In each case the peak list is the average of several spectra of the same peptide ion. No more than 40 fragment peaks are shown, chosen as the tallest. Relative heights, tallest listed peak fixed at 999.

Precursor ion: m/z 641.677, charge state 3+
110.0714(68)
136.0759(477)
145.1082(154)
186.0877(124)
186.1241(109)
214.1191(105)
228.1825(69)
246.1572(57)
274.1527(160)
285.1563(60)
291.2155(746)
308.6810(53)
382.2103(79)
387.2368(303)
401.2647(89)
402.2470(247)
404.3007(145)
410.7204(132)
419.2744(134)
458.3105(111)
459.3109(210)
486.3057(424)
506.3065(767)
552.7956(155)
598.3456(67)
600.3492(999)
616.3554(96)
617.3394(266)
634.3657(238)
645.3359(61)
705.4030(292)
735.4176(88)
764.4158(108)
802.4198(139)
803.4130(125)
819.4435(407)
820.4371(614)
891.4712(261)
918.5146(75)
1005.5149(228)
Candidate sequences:
* (+144.10)-ELVNYGANVNAQSQK(+144.10): 99%
PTMs: an iTRAQ 4-plex tag on the N-terminus and an iTRAQ 4-plex tag on K15
Molecular formula: C77[13C]6H135N23[15N]2O27
Share of listed intensity explained: 87%
Fragment annotation: [(136.0759, "immonium Y"), (145.1082, "whole tag"), (186.0877, "internal AN"), (186.1241, "internal VN-CO"), (214.1191, "internal VN"), (246.1572, "a1"), (274.1527, "b1"), (285.1563, "internal ANV"), (291.2155, "y1"), (308.6810, "y4-H2O 2+"), (387.2368, "b2"), (401.2647, "y2-H2O"), (402.2470, "y2-NH3"), (419.2744, "y2"), (458.3105, "a3"), (486.3057, "b3"), (506.3065, "y3"), (600.3492, "b4"), (616.3554, "y4-H2O"), (617.3394, "y4-NH3"), (634.3657, "y4"), (705.4030, "y5"), (802.4198, "b6-H2O"), (803.4130, "b6-NH3"), (819.4435, "y6"), (820.4371, "b6"), (891.4712, "b7"), (918.5146, "y7"), (1005.5149, "b8")]

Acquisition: Material from Plasmodium falciparum was analysed. These are HCD spectra.